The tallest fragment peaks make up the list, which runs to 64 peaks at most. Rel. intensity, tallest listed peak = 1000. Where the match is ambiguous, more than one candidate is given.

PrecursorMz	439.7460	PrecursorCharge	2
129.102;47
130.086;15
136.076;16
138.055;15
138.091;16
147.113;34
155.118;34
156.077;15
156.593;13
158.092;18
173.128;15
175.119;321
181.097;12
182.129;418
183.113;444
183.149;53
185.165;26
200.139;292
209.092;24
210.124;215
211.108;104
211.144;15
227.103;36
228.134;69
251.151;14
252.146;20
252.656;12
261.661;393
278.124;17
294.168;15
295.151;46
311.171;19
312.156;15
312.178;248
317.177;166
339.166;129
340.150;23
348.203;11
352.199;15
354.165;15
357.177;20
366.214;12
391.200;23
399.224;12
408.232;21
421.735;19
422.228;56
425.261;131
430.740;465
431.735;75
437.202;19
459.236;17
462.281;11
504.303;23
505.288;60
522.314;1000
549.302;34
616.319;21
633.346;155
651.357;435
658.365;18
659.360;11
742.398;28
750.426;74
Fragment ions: {"y1": 175.119, "y2": 312.178, "y3": 425.261, "y4": 522.314, "y4²⁺": 261.661, "y5": 651.357, "y6": 750.426, "b2": 228.134, "b3": 357.177, "y1-NH3": 158.092, "y2-H2O": 294.168, "y2-NH3": 295.151, "y3-NH3": 408.232, "y4-H2O": 504.303, "y4-NH3": 505.288, "y5-H2O": 633.346, "y5-H2O²⁺": 317.177, "b2-H2O": 210.124, "b2-NH3": 211.108, "b3-H2O": 339.166, "b3-NH3": 340.150, "b4-NH3": 437.202, "b5-H2O": 549.302, "a2": 200.139, "prec-H2O²⁺": 430.740, "int(PL-CO)": 183.149, "int(EP-H2O)": 209.092, "int(PL)": 211.144, "int(EP)": 227.103, "int(LH)": 251.151, "int(PLH)": 348.203}
Ranked matches:
1) QVEPLHR, very strong
Chemical formula: C38H63N13O11 | Monoisotopic mass: 877.4770 Da | Mass error: +0.5 ppm | Matched intensity: 75% | Neutral mass: 877.477 Da

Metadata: Recorded for this sample: organism: human gut microbiota; material: fecal microbes (stool). The enzyme used for digestion was trypsin. Data were collected with HCD fragmentation on Orbitrap Fusion.